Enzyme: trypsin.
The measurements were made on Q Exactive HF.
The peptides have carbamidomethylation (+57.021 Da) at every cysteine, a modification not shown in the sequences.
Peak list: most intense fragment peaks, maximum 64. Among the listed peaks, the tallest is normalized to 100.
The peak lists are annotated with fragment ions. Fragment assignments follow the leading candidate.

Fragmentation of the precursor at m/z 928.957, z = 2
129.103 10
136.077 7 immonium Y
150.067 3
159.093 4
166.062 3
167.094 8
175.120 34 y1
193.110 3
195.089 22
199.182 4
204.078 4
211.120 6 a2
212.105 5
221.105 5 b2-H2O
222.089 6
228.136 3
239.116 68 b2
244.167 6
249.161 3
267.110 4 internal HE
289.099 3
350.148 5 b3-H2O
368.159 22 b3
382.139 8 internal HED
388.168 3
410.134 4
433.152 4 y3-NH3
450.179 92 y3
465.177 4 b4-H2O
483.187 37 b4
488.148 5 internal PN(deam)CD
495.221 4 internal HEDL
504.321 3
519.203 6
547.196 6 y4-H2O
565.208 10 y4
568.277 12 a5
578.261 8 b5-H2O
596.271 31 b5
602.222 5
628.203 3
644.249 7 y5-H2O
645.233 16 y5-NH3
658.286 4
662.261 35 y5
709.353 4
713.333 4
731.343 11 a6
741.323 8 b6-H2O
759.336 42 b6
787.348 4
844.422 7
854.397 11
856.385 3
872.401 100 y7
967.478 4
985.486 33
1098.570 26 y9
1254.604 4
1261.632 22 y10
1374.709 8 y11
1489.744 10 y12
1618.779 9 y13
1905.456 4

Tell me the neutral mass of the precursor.
1855.899 Da, i.e. (m/z − 1.00728) × 2.

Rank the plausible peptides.
  THEDLYIIPIPN(deam)CDR (99%)